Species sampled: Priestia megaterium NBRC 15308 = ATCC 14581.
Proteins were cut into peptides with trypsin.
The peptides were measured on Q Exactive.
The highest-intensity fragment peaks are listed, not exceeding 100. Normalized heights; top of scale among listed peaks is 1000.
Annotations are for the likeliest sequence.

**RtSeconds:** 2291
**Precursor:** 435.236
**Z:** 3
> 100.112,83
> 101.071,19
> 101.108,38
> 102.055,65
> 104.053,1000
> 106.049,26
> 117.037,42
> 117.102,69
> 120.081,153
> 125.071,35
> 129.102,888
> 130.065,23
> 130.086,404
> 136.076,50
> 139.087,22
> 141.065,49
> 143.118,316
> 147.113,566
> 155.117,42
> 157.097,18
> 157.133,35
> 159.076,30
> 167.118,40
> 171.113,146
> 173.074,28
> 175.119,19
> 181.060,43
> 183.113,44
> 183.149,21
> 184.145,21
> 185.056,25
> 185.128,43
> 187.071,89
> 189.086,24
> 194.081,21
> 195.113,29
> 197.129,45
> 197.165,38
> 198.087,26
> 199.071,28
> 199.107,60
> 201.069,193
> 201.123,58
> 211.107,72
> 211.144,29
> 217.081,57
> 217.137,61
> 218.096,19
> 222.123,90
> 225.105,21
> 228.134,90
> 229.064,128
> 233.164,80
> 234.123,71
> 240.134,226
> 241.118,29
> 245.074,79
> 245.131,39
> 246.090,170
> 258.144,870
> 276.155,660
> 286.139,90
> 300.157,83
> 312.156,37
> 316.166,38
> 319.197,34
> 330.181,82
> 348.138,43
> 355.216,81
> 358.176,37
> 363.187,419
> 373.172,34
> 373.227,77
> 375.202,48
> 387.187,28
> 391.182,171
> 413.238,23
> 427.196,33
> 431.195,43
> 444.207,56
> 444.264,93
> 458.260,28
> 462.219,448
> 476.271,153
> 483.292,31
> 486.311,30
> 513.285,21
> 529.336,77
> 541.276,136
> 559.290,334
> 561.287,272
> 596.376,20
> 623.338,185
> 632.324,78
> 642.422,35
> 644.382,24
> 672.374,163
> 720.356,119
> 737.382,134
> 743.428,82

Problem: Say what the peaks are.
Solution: 104.053 is Imm-M, 129.102 is y1-H2O, 258.144 is y2-H2O, 276.155 is y2, 147.113 is y1, 462.219 is y4, 130.086 is y1-NH3, 559.290 is b5, 143.118 is internal AV-CO, 561.287 is y5, 391.182 is y3, 672.374 is b6, 171.113 is internal AV, 541.276 is b5-H2O, 444.264 is b4, 286.139 is internal VAD, 187.071 is internal AD, 300.157 is internal LAD, 355.216 is b3-H2O, 632.324 is y6, 373.227 is b3, 102.055 is Imm-E, 217.137 is internal ML-CO, 444.207 is y4-H2O, 185.128 is internal LA, 431.195 is internal MLAD, 245.131 is internal ML, 316.166 is internal MLA, 101.108 is a1, 157.133 is internal LA-CO, 373.172 is y3-H2O, 159.076 is internal AD-CO, 644.382 is a6, 413.238 is internal LADL

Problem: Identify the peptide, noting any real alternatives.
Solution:
  KMLADLAVADEK	near certain, 99%

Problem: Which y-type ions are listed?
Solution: y1, y2, y3, y4, y5 and y6.

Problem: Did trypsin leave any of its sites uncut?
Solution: The enzyme failed to cut after K1, giving a count of 1.

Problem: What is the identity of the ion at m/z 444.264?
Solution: Ion b4 is the peak at m/z 444.264: the first 4 residues (KMLA), charge 1+.

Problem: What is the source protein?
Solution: Large ribosomal subunit protein bL20 (rplT, A0A0B6AUA3), residues 93 to 104.